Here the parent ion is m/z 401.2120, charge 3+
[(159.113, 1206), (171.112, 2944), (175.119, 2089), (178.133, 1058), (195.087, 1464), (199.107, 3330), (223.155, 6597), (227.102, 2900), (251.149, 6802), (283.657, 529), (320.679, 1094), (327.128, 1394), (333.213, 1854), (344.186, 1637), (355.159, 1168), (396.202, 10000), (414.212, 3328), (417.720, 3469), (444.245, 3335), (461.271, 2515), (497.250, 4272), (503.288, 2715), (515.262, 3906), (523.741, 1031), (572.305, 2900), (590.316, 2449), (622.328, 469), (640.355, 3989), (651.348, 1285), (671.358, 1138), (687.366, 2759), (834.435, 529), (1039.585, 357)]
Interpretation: HIYTPEQSVK
Confidence: 99%
Mods: none; Organism: Salmo salar; Neutral mass: 1200.614 Da
Ions assigned: 171.112: internal-TP-CO | 199.107: internal-TP | 223.155: a2 | 227.102: internal-PE | 251.149: b2 | 333.213: y3 | 344.186: y6 2+ | 355.159: internal-PEQ | 396.202: b3-H2O | 414.212: b3 | 444.245: y4-NH3 | 461.271: y4 | 497.250: b4-H2O | 515.262: b4 | 572.305: y5-H2O | 590.316: y5 | 687.366: y6

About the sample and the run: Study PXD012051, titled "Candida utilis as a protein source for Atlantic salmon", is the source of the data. The sample material stems from Salmo salar. Proteins were proteolysed with trypsin. Instrument | Q Exactive.